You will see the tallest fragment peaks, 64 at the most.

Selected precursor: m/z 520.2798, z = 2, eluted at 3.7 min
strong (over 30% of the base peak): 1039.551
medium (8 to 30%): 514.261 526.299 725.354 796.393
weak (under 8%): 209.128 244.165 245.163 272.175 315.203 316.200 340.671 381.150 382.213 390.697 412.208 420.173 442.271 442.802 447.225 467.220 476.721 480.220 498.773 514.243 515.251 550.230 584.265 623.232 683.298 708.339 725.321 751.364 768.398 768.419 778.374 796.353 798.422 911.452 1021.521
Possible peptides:
#1 IERDPNAPK (prob. 0.99)
Formula: C44H74N14O15
Calculated mass: 1038.5458 Da
Precursor mass error: -0.7 ppm
Share of listed intensity explained: 80%
Backbone bonds with an ion: 4 of 8
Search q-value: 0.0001
Source protein: High mobility group protein 1 (HMO1, Q03973)
Organism: Saccharomyces cerevisiae
Residues the ladder does not order: I1-D4, P5-N6
Fragment matches: 244.165 y2, 315.203 y3, 382.213 b3-NH3, 390.697 y7-NH3++, 447.225 b8++, 514.261 b4, 526.299 y5, 708.339 b6-NH3, 725.354 b6, 768.398 a7, 778.374 b7-H2O, 796.393 b7, 1039.551 precursor

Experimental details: Species sampled: Saccharomyces cerevisiae. Experimental condition: strain: BY4741; material: isolated vacuoles; genotype: vps35 deletion; time: stationary phase. enzyme=trypsin. Instrument = timsTOF Pro.